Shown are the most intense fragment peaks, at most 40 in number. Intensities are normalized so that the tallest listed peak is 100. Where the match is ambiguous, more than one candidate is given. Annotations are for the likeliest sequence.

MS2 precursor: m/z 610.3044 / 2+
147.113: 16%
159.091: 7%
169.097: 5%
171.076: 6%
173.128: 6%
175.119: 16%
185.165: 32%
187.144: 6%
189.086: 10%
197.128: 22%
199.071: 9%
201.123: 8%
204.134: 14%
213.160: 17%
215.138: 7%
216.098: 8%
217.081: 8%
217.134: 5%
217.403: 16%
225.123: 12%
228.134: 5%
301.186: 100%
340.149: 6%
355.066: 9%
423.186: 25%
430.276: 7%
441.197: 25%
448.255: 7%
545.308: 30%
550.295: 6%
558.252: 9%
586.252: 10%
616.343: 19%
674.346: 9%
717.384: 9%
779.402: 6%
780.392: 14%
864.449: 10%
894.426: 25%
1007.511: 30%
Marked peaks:
mz,ion
147.113,y1
204.134,y2
301.186,y3
448.255,y4
545.308,y5
616.343,y6
779.402,y7
225.123,b2
340.149,b3
441.197,b4
423.186,b4-H2O
586.252,b5-H2O
197.128,a2
169.097,internal AP
189.086,internal DT-CO
199.071,internal DT-H2O
217.081,internal DT
Peptide candidates:
* [-17.0265]-QLDTYAPFPGK	0.99
Mods: cyclisation to pyroglutamate on the N-terminus | Theoretical neutral mass: 1218.5921 Da | Mass error: +1.8 ppm | Intensity explained: 55% | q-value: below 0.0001 | Residues whose order the peaks leave open: Q1-L2

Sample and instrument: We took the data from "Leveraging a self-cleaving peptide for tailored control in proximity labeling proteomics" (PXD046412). This sample is of Homo sapiens origin. Recorded for this sample: material: cells; extract: streptavidin pull-down of biotinylated proteins. The peptides result from digestion with trypsin. The instrument was Q Exactive HF. Charge deconvolution was applied to those fragments whose charge was readable.